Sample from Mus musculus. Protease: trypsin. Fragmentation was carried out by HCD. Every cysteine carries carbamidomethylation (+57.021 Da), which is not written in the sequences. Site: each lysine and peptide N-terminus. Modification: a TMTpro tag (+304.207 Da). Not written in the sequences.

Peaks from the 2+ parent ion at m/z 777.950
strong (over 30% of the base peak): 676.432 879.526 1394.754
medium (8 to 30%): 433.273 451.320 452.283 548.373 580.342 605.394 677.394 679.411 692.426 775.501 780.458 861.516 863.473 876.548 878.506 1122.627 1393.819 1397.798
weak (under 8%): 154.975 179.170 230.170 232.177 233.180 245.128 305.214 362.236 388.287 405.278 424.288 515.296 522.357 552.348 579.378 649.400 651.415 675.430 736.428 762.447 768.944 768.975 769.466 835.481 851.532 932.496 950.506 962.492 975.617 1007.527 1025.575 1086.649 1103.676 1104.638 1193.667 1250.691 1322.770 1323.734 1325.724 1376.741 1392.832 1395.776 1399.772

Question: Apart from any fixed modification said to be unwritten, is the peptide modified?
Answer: No, none to report.

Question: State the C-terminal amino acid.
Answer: K = lysine.

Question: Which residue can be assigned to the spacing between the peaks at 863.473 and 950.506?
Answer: For a gap of 87.033, the match is serine (S), with residue mass 87.032.

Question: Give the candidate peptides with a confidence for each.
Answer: GAPFWSGPK (0.99)

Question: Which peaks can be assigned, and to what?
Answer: 305.214 [tag ion], 362.236 [b1], 405.278 [a2], 433.273 [b2], 451.320 [y1], 548.373 [y2], 605.394 [y3], 649.400 [a4], 677.394 [b4], 692.426 [y4], 768.944 [precursor-H2O^2+], 835.481 [a5], 863.473 [b5], 878.506 [y5], 932.496 [b6-H2O], 950.506 [b6], 1007.527 [b7], 1025.575 [y6], 1122.627 [y7], 1193.667 [y8]

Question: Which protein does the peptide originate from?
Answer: Ubiquitin-like modifier-activating enzyme 1 (Uba1, Q02053), residues 738 to 746.

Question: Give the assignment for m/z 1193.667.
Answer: For m/z 1193.667, the assignment is y8: the last 8 residues (APFWSGPK), charge 1+.

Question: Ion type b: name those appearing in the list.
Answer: b1, b2, b4, b5, b6 and b7.